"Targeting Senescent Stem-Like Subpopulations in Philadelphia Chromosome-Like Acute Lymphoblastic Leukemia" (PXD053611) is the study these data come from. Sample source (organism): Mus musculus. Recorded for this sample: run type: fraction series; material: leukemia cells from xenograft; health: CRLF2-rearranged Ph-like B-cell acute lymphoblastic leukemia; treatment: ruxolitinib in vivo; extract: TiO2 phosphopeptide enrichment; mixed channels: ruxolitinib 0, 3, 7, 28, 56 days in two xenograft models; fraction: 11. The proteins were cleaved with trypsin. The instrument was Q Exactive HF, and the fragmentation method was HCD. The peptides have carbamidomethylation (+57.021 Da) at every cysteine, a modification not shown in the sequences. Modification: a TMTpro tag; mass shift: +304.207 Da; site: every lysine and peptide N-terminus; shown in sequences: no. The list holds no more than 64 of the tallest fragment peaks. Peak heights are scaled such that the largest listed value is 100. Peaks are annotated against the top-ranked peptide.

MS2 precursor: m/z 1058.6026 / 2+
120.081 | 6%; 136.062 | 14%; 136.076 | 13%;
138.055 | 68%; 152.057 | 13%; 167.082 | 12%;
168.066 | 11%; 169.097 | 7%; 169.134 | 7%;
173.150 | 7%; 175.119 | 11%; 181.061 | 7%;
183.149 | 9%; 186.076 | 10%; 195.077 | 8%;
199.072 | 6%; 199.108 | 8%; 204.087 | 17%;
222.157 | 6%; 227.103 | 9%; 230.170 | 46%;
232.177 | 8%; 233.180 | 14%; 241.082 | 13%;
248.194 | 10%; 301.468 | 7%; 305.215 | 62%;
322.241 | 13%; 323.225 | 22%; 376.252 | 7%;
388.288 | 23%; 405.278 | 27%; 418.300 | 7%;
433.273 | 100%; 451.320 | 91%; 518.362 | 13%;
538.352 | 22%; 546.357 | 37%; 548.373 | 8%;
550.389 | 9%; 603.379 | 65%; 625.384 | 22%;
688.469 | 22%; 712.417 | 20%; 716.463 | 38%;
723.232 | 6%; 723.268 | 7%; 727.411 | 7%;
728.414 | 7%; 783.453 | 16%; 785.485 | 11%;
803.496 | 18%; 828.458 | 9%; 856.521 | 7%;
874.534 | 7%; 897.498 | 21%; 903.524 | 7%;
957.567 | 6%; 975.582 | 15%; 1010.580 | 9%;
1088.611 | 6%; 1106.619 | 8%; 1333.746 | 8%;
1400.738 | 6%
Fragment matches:
451.320,y1 +K
538.352,y2 +S
625.384,y3 +S
712.417,y4 +S
783.453,y5 +A
897.498,y6 +N
1010.580,y7 +L
1400.738,y11
433.273,b1 +Q
546.357,b2 +L
603.379,b3 +G
716.463,b4 +I
803.496,b5 +S
874.534,b6 +A
975.582,b7 +T
1106.619,b8 +M
1333.746,b10 +LN
785.485,b5-H2O
856.521,b6-H2O
957.567,b7-H2O
1088.611,b8-H2O
405.278,a1
518.362,a2
688.469,a4
305.215,intact tag
Best match: QLGISATMLNASSSK [0.99]
Calculated mass: 2115.1855 Da; Intensity explained: 58%; Cleavages seen: 14 of 14; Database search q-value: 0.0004; Protein: ATP-dependent DNA helicase Q1 (Recql, Q9Z129); Protein positions: 153-167